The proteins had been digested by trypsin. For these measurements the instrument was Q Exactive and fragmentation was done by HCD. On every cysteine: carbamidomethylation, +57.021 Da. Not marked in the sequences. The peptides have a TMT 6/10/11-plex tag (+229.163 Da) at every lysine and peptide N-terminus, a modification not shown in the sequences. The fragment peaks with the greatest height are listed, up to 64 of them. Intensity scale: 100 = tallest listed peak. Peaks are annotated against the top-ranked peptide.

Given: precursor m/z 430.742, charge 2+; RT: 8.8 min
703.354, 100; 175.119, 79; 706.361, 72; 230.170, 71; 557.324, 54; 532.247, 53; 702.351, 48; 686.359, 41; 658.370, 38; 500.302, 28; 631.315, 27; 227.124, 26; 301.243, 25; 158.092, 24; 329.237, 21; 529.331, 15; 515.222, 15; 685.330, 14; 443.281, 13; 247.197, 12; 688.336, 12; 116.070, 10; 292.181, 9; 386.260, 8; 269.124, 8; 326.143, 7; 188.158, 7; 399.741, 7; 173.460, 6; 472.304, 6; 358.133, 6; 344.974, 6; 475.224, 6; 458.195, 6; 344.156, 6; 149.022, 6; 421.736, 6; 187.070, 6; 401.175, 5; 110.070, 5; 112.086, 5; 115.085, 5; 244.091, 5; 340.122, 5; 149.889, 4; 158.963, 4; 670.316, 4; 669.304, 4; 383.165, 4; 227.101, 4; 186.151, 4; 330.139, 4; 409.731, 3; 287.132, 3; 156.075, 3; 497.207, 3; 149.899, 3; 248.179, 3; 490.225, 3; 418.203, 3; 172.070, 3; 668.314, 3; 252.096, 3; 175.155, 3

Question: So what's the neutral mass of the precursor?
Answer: With 1.00728 as the proton mass, (m/z − 1.00728) × 2 = 859.469 Da.

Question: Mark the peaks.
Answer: 175.119 [y_1]; 418.203 [y_4]; 475.224 [y_5]; 532.247 [y_6]; 329.237 [b_1]; 386.260 [b_2]; 443.281 [b_3]; 500.302 [b_4]; 557.324 [b_5]; 686.359 [b_6]; 158.092 [y_1-NH3]; 287.132 [y_2-NH3]; 344.156 [y_3-NH3]; 401.175 [y_4-NH3]; 458.195 [y_5-NH3]; 515.222 [y_6-NH3]; 301.243 [a_1]; 472.304 [a_4]; 529.331 [a_5]; 658.370 [a_6]; 421.736 [prec-H2O++]; 172.070 [internal GGG]; 244.091 [internal GGE]; 112.086 [immonium R-NH3]; 230.170 [tag ion]

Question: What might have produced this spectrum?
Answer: VGGGGER
Assignment confidence: confident